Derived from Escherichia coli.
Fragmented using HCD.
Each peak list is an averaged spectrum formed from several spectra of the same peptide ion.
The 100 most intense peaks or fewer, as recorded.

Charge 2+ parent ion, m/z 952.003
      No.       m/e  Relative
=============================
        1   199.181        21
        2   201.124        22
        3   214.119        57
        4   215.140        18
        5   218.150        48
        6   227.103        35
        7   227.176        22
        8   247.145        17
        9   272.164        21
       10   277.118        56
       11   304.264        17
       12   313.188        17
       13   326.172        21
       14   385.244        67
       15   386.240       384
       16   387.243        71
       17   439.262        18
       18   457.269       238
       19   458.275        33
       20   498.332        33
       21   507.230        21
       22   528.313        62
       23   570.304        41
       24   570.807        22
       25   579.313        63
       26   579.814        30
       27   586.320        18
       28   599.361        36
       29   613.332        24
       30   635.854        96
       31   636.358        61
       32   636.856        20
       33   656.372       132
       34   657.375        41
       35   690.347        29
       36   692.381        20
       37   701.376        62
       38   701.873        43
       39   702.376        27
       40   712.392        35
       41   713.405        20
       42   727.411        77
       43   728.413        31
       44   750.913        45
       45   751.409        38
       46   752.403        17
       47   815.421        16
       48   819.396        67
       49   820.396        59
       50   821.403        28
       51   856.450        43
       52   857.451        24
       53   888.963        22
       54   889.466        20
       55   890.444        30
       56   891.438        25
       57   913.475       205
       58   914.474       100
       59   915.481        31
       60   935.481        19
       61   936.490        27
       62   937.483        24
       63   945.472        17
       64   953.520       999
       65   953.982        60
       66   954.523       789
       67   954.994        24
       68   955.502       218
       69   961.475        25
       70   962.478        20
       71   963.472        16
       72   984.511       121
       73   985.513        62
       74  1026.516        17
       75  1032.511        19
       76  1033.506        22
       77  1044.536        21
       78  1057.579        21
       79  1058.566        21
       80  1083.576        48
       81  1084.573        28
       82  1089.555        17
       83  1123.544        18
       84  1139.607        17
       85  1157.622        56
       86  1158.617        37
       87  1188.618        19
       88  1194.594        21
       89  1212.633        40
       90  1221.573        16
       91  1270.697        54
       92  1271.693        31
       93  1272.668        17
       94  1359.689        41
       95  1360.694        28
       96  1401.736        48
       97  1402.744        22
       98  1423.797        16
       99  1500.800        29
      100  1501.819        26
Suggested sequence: SLIMVFEVAGEAGAAAPAAK, 0.99
Modifications: none
Formula: C85H139N21O26S
Theoretical neutral mass: 1901.9921 Da
Intensity explained: 30%
Residues whose order the peaks leave open: S1-L2, I3-V5, G13-A14, P17-A18, A19-K20
Marked peaks: {"199.18": "internal-LI-CO", "201.12": "b2", "214.12": "internal-AAA", "218.15": "y2", "227.18": "internal-LI", "247.15": "internal-VF", "272.16": "y3-NH3", "277.12": "internal-FE", "386.24": "y4", "387.24": "y4 M+1", "507.23": "internal-MVFE", "528.31": "y6", "656.37": "y8", "657.38": "y8 M+1", "727.41": "y9", "728.41": "y9 M+1", "856.45": "y10", "857.45": "y10 M+1", "913.48": "y11", "914.47": "y11 M+1", "915.48": "y11 M+2", "984.51": "y12", "985.51": "y12 M+1", "1083.58": "y13", "1084.57": "y13 M+1", "1212.63": "y14", "1359.69": "y15", "1360.69": "y15 M+1"}